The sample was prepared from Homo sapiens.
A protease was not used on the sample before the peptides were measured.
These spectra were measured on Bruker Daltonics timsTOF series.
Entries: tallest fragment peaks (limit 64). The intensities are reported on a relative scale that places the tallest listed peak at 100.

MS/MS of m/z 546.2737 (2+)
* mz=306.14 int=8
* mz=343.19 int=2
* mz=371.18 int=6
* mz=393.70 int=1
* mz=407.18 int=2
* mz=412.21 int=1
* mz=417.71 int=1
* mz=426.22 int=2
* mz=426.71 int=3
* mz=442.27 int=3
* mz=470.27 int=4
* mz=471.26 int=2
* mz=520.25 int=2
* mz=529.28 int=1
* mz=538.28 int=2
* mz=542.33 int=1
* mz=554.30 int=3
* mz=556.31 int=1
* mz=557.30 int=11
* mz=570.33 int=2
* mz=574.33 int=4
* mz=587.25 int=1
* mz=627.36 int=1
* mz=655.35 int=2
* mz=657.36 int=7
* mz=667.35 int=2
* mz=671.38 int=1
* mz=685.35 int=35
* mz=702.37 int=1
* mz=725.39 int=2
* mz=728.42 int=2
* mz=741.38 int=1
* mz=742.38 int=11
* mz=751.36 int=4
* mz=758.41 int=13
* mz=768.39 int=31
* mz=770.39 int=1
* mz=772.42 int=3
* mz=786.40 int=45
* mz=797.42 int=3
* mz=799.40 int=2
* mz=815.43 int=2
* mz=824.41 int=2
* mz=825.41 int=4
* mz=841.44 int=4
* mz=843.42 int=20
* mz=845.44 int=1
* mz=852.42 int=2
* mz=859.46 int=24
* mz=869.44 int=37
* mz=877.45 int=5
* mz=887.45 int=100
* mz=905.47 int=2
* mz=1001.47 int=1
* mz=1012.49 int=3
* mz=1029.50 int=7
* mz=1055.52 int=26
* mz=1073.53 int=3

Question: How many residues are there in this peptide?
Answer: 9 residues.

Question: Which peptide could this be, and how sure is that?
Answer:
- DVRVSQTTW - 99%

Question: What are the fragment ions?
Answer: 306.14 [y2]; 343.19 [b6++]; 393.70 [b7++]; 407.18 [y3]; 442.27 [a4]; 470.27 [b4]; 471.26 [int. RVSQ]; 557.30 [b5]; 657.36 [a6]; 667.35 [b6-H2O]; 685.35 [b6]; 758.41 [a7]; 768.39 [b7-H2O]; 786.40 [b7]; 859.46 [y7-H2O]; 869.44 [b8-H2O]; 877.45 [y7]; 887.45 [b8]

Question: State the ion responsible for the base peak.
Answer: The signal at m/z 887.45 is annotated b8: the first 8 residues (DVRVSQTT), charge 1+.

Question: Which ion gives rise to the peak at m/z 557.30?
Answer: The signal at m/z 557.30 corresponds to b5, namely the first 5 residues (DVRVS), charge 1+.

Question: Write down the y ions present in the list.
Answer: y2, y3 and y7.